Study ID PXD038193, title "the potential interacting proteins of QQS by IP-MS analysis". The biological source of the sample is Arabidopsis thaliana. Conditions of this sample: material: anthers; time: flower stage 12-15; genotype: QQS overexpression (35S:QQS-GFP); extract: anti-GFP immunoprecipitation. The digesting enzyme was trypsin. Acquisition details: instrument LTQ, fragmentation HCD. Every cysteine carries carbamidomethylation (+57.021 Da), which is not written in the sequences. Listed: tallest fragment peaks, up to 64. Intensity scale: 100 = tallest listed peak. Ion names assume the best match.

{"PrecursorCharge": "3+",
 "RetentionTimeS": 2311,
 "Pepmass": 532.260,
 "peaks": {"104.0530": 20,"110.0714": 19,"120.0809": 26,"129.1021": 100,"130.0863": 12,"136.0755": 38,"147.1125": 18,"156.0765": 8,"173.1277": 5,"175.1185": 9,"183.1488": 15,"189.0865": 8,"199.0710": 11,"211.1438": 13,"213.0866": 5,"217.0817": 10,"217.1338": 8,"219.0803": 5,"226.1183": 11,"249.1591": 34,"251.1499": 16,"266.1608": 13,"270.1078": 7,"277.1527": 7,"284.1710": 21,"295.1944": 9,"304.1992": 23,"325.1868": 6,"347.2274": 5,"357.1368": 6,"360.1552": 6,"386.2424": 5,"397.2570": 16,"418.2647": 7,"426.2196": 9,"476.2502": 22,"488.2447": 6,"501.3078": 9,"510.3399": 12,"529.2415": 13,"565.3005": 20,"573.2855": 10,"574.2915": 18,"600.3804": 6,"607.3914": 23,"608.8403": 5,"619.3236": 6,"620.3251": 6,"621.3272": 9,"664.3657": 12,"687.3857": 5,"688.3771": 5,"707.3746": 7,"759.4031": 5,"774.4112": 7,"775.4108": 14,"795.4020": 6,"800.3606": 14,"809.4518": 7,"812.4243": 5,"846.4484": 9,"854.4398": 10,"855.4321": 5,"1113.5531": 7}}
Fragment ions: y1-18 (129.1021); y5 (565.3005); imm. M (104.0530); y1 (147.1125); a2 (183.1488); b8 (800.3606); b2 (211.1438); b5 (529.2415); y6 (664.3657); y1-17 (130.0863); y4 (418.2647); y7 (795.4020); y3 (347.2274)
First choice: LPSACVGDMVM[+15.9949]ATVK (confident)
Mods: oxidation on M11
Theoretical neutral mass: 1593.7565 Da
Backbone bonds with an ion: 8 of 14
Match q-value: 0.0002
Measured neutral mass: 1593.758 Da
Order not shown by the fragments: L1-P2, S3-C5, V6-D8, T13-V14